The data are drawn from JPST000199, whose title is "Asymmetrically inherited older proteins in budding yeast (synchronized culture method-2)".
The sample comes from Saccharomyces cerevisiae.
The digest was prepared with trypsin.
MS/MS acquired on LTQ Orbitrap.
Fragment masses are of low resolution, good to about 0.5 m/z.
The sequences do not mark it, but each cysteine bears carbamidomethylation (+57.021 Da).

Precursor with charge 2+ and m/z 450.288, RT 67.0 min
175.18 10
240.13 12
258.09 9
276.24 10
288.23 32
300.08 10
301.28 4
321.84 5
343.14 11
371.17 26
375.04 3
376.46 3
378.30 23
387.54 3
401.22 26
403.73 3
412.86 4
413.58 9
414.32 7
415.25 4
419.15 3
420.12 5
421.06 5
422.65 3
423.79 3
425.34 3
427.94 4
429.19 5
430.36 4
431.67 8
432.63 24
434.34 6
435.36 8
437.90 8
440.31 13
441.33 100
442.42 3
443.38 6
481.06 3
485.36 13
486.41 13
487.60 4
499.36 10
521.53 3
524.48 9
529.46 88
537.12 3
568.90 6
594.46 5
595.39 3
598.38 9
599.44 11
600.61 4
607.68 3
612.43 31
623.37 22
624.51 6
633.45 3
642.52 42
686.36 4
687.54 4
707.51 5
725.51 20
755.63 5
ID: GSLIQLLR (prob. 0.90)
Modified residues: none; Chemical formula: C40H74N12O11; Theoretical neutral mass: 898.5600 Da; Explained intensity: 59%; Bond coverage: 6 of 7; Order taken from the database: G1-S2
Peak assignments: 175.18 is y1+ | 240.13 is b3-H2O+ | 258.09 is b3+ | 288.23 is y2+ | 371.17 is b4+ | 378.30 is y6++ | 401.22 is y3+ | 441.33 is precursor-H2O++ | 499.36 is b5+ | 529.46 is y4+ | 594.46 is b6-H2O+ | 612.43 is b6+ | 642.52 is y5+ | 707.51 is b7-H2O+ | 725.51 is b7+ | 755.63 is y6+